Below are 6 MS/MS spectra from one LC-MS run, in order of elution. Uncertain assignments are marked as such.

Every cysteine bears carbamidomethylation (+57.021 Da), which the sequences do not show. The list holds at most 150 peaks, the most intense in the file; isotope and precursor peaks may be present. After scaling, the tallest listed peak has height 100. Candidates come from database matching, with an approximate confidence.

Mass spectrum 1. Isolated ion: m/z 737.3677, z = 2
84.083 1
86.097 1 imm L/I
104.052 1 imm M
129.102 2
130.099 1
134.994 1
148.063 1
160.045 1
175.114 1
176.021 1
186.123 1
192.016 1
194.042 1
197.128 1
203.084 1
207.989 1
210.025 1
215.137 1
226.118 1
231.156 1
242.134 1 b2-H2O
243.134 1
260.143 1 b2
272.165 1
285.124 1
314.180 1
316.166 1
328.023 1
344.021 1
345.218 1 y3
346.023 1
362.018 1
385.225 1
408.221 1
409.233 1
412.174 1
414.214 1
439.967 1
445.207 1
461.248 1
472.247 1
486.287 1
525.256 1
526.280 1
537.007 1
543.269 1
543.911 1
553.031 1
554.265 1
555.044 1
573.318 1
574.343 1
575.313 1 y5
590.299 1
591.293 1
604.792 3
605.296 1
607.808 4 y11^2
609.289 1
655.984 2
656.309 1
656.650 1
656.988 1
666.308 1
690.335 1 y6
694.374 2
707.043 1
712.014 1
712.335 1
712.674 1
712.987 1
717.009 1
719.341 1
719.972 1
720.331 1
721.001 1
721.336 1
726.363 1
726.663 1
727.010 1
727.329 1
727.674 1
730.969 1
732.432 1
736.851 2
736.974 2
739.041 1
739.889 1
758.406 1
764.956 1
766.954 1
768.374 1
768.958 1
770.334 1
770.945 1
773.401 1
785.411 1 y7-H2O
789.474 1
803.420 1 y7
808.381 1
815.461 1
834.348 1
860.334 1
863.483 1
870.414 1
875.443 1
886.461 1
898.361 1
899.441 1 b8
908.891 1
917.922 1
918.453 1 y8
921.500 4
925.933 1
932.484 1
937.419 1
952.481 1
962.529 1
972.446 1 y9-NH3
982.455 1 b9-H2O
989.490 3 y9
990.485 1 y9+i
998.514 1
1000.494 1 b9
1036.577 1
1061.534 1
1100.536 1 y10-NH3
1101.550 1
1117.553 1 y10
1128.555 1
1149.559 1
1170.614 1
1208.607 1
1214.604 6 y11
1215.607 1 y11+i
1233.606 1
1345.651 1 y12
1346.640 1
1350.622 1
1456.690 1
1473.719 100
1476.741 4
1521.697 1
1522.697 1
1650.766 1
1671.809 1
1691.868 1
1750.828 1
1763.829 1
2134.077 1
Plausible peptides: {"KMPQADIDTEVAR": "60%"}

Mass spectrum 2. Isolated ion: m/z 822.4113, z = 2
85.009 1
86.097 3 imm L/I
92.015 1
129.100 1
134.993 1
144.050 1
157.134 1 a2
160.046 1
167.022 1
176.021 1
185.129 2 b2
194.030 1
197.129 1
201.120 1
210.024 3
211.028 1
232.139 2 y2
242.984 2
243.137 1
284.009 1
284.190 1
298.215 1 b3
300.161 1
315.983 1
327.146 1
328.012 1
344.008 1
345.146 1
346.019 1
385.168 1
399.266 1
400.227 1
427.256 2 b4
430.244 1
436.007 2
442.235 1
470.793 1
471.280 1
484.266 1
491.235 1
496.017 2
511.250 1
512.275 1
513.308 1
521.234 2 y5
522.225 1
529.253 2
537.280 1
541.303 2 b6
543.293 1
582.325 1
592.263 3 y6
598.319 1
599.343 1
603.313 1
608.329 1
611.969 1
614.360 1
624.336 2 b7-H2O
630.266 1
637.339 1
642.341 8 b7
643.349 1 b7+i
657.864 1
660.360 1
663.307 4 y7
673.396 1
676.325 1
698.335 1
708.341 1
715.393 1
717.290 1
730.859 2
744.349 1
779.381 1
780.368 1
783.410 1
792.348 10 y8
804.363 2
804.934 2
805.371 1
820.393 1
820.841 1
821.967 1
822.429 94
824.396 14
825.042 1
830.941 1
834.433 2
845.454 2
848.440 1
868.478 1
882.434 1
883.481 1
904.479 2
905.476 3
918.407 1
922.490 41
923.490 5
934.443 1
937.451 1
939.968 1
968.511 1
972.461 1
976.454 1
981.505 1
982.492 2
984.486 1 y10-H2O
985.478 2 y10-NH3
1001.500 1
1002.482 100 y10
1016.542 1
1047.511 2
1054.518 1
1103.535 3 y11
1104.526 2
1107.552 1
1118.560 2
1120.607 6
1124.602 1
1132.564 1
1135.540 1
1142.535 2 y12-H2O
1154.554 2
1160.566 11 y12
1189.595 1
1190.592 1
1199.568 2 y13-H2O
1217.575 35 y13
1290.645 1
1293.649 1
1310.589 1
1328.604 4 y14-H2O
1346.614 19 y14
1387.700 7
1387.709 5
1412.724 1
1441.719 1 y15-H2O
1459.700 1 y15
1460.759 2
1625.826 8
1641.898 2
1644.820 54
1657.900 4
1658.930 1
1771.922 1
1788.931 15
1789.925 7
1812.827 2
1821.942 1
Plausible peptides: {"ALIEGGTPIEAASSDGR": "99%"}
Modifications: none
Formula: C68H114N20O27
Error: -5.0 ppm
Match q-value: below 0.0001

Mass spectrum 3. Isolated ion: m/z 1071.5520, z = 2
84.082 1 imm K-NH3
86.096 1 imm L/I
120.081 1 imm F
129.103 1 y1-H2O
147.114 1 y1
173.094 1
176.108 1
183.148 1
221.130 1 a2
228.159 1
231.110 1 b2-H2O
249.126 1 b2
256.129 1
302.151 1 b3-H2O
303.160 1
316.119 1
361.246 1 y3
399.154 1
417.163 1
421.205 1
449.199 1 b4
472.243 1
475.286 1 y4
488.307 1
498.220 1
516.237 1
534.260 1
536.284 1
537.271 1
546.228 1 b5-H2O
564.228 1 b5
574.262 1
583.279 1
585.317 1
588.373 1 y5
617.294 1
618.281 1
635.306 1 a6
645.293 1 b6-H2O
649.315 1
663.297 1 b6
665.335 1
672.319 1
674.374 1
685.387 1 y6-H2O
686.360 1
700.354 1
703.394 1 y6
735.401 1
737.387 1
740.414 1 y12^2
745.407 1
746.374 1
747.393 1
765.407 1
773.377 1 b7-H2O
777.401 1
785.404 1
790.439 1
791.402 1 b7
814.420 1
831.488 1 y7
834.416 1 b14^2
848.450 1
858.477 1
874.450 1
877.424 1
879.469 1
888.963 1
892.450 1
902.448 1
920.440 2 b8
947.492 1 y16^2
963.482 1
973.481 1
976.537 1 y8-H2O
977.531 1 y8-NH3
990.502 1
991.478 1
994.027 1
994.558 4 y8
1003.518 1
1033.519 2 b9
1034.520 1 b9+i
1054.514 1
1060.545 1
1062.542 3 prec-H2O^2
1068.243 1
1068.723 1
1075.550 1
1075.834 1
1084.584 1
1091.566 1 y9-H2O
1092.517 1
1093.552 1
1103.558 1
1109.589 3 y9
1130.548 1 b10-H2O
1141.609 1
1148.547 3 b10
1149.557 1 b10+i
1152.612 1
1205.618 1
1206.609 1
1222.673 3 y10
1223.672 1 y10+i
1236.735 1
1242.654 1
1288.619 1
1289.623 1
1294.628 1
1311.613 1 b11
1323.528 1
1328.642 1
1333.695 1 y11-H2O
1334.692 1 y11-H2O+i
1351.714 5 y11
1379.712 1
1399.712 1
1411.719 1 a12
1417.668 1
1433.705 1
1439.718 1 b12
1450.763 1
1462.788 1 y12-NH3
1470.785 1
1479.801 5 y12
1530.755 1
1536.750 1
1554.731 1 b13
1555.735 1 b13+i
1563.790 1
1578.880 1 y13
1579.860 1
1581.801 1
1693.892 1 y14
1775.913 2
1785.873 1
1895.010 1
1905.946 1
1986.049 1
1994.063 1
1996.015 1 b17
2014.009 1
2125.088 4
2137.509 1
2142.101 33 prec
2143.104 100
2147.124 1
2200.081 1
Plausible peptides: {"FTAEDVKEIDYKDLNTLK": "90%"}
Modifications: none
Formula: C96H152N22O33
Error: +0.1 ppm
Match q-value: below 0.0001

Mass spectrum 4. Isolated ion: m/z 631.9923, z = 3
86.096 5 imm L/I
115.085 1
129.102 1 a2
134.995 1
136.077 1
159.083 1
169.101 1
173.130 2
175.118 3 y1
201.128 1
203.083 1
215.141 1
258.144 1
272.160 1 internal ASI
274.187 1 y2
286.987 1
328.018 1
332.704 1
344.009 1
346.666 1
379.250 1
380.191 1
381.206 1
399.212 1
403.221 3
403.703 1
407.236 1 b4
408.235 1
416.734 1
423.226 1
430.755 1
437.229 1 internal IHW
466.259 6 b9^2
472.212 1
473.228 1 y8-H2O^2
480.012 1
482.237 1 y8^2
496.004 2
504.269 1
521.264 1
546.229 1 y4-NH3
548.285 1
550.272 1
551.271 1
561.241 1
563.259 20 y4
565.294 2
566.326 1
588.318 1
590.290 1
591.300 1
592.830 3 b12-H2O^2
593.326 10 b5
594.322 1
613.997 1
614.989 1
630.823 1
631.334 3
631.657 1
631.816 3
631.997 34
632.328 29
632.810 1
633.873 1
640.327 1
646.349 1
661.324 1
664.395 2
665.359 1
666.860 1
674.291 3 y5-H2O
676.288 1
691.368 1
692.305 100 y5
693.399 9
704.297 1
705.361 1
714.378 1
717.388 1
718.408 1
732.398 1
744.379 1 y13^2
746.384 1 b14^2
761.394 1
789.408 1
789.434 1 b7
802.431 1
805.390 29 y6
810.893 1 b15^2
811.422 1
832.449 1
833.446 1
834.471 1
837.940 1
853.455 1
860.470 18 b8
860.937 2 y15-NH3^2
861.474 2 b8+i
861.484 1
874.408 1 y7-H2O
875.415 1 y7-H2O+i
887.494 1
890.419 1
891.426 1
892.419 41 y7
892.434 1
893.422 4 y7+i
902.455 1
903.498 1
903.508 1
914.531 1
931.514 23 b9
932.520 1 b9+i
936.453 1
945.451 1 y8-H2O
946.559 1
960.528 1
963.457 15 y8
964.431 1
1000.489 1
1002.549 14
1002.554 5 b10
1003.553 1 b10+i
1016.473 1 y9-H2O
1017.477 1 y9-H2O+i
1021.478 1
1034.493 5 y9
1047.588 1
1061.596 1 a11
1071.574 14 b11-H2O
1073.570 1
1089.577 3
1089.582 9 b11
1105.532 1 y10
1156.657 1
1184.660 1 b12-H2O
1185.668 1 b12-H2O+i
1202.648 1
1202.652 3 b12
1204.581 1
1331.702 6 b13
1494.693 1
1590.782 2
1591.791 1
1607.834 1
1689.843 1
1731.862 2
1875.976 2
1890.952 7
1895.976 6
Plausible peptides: {"GVIHWVPAAASIECEVR": "99%"}
Modifications: only the fixed ones
Formula: C84H132N24O24S
Error: -0.9 ppm
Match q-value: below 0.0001

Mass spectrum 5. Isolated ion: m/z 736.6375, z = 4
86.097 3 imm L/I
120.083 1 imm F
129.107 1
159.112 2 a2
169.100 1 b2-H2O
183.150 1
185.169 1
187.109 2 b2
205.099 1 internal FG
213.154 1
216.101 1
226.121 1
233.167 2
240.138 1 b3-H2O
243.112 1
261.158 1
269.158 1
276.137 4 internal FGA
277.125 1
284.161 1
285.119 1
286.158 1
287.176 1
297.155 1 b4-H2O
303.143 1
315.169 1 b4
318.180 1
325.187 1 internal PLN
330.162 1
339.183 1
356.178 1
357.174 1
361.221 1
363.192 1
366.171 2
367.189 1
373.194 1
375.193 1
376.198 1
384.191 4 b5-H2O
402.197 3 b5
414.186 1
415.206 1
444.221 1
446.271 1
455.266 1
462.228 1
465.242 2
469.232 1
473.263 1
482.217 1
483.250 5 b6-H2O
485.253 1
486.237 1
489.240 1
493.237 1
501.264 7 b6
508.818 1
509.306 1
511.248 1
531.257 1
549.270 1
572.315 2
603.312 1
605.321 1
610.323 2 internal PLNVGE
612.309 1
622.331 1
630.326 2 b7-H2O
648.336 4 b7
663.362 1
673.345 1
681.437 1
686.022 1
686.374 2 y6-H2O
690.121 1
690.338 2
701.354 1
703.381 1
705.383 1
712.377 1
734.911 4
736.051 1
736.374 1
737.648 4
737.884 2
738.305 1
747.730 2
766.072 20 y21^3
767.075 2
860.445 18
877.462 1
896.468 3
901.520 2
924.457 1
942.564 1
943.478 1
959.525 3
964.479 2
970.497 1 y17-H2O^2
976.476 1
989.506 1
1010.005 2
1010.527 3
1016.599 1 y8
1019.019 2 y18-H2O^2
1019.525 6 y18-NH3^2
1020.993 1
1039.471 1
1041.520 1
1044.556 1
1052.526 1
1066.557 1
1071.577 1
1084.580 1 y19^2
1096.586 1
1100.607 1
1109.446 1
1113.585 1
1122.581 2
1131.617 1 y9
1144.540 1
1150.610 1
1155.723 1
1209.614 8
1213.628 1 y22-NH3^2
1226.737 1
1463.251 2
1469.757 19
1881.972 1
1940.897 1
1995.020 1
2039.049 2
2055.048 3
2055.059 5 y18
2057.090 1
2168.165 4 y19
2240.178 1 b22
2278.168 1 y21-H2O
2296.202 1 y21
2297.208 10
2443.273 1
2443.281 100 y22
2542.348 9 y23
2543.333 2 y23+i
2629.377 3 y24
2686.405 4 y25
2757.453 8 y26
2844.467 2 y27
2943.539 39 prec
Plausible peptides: {"VSAGSVFGALPLNVGEQADDRRLVESTR": "90%"}
Modifications: none
Formula: C125H207N39O43
Error: -0.0 ppm
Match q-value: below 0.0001

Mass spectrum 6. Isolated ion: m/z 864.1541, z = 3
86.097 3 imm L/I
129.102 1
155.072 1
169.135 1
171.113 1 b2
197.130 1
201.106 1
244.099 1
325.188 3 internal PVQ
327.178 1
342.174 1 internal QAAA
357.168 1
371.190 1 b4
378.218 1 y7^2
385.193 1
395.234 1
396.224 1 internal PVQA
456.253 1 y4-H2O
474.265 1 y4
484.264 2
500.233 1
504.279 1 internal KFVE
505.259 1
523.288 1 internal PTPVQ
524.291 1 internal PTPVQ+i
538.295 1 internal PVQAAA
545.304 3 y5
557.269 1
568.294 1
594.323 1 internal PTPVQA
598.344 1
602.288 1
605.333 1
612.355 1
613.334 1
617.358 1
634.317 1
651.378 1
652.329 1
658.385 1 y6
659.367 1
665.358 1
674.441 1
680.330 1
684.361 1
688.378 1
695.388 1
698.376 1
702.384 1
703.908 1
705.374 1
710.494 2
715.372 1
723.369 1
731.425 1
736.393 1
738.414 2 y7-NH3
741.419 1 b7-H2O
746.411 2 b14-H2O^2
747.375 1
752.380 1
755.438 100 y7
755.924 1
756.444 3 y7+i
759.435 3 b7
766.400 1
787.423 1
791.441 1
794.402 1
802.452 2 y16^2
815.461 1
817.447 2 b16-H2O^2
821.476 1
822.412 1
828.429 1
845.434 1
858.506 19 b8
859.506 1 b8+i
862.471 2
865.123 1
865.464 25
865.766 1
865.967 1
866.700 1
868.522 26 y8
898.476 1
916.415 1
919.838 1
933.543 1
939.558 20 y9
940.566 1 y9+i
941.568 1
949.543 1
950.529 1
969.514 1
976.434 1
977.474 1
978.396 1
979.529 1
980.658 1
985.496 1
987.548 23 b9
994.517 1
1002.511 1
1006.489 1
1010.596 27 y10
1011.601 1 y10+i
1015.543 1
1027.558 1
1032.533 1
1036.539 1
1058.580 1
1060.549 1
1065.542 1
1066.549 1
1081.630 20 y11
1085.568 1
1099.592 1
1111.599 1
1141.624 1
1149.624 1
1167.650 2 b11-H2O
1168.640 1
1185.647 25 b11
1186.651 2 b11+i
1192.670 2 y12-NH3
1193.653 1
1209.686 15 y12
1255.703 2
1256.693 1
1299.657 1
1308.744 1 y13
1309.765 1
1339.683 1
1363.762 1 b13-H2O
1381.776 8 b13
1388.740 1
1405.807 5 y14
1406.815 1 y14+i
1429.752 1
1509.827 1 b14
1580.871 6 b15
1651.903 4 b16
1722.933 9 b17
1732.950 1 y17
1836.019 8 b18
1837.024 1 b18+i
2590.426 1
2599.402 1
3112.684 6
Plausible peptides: {"AVAELKFVEPTPVQAAAIPLALEGR": "99%"}
Modifications: none
Formula: C119H196N30O34
Error: -4.8 ppm
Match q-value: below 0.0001

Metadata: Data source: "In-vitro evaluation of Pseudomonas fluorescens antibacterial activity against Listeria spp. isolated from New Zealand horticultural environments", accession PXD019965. The specimen is from Pseudomonas fluorescens. Pseudomonas fluorescens isolates from an apple packhouse that inhibit Listeria on solid media were profiled by whole-cell lysate proteomics to compare secretion system proteins, especially the type VI secretion system, among strains. Four strains were analysed. Recorded for this sample: material: cells; medium: BHI broth; time: 24 h growth; extract: whole-cell lysate, tryptic digest. Proteins were digested with trypsin. The instrument in this experiment was TripleTOF 6600.